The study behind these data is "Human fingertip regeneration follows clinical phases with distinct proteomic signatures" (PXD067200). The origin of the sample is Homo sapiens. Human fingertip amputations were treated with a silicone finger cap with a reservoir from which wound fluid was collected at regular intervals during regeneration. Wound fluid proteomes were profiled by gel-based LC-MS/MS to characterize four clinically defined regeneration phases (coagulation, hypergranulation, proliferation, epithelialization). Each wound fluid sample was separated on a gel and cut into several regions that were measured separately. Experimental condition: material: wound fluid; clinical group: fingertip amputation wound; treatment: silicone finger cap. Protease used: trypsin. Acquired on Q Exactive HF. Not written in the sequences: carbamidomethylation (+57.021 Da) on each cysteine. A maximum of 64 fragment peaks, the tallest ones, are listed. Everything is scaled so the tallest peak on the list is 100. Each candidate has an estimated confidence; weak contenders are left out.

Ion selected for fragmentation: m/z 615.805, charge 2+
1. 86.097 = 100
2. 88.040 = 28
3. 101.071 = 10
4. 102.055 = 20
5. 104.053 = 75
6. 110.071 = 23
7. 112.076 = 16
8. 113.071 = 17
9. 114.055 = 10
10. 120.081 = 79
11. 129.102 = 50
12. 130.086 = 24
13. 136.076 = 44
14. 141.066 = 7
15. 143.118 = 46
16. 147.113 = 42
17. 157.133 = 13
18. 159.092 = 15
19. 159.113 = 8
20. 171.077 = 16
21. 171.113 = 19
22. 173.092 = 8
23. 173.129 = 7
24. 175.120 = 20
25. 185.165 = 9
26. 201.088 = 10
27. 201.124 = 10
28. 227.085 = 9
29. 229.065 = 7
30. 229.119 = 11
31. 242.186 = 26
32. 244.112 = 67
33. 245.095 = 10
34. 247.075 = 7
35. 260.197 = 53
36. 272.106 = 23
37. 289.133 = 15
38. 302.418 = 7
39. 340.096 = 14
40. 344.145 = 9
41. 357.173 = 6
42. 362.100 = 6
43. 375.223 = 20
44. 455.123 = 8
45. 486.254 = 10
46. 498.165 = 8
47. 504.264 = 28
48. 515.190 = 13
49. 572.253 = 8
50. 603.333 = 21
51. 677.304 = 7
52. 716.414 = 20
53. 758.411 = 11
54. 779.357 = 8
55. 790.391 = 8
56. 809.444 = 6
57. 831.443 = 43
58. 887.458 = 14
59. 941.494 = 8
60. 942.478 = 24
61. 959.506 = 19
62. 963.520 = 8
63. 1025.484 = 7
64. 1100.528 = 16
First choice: [Delta:H(2)C(2)]-NMQDLVEDLK (90%)
Modifications: an acetaldehyde adduct on the N-terminus
Matched intensity: 61%
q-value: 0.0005
Precursor neutral mass: 1229.595 Da
Fragment annotation: 86.097 [Imm-L/I], 104.053 [Imm-M], 244.112 [a2], 260.197 [y2], 129.102 [y1-H2O], 831.443 [y7], 147.113 [y1], 504.264 [y4], 88.040 [Imm-D], 242.186 [y2-H2O], 942.478 [y8-NH3], 130.086 [y1-NH3], 272.106 [b2], 603.333 [y5], 102.055 [Imm-E], 716.414 [y6], 375.223 [y3], 959.506 [y8], 113.071 [a1], 515.190 [b4], 229.119 [internal-DL], 486.254 [y4-H2O], 101.071 [Imm-Q], 201.124 [internal-DL-CO], 344.145 [internal-VED], 941.494 [y8-H2O], 498.165 [b4-NH3], 141.066 [b1], 357.173 [internal-QDL]